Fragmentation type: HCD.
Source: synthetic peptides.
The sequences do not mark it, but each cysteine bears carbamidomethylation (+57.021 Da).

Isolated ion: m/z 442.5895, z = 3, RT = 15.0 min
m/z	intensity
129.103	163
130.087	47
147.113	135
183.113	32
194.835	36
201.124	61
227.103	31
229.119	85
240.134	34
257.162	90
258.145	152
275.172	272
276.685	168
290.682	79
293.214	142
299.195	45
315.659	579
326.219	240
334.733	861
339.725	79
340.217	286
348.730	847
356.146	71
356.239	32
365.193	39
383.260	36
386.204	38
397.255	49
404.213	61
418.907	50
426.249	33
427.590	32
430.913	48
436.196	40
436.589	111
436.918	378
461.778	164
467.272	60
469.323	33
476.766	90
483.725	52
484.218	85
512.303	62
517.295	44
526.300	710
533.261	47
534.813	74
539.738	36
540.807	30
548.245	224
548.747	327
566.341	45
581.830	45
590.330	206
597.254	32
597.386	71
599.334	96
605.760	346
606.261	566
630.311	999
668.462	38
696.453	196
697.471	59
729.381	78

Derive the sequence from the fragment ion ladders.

The precursor, m/z 442.5895 with charge state 3+, has neutral mass 1324.747 Da.

The y ladder begins at 19.018 (water plus a proton) and is read from the C-terminus:
y1 147.113: +128.095 = K
y2 275.172: +128.059 = Q
y3 404.213: +129.041 = E
y4 533.261: +129.048 = E
y5 630.311: +97.050 = P
y6 729.381: +99.070 = V
From the final y ion to the full peptide (MH+): 596.37 = a gap of unknown composition

b-ion series, N-terminus onward, starting at 1.007 (a proton):
b ion 356.239: +355.232 = a gap of unknown composition
b ion 469.323: +113.084 = L/I
b ion 597.386: +128.063 = Q
b ion 696.453: +99.067 = V

These steps get as far as {355.232}LQVPEEQK, leaving the gaps open. Any L could be I.

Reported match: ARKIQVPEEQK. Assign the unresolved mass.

355.232 = ARK (calculated 355.233)
Its calculated mass is 1324.746 Da, and the precursor gives 1324.747.

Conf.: 99%
Labelled peaks: y1 +K = 147.11 | y2 +Q = 275.17 | y3 +E = 404.21 | y4 +E = 533.26 | y5 +P = 630.31 | y5++ = 315.66 | y6 +V = 729.38 | y6++ = 365.19 | b3 +ARK = 356.24 | b4 +I = 469.32 | b5 +Q = 597.39 | b5++ = 299.20 | b6 +V = 696.45 | b6++ = 348.73 | b7++ +P = 397.26 | b8++ +E = 461.78 | b9++ +E = 526.30 | b10++ +Q = 590.33 | y1-H2O = 129.10 | y1-NH3 = 130.09 | y2-H2O = 257.16 | y2-NH3 = 258.15 | y3-H2O = 386.20 | y9-H2O++ = 540.81 | b5-NH3++ = 290.68 | b6-H2O++ = 339.73 | b6-NH3++ = 340.22 | b9-H2O++ = 517.30 | a6 = 668.46 | p-H2O+++ = 436.59 | p-NH3+++ = 436.92 | int PE = 227.10 | int PEE = 356.15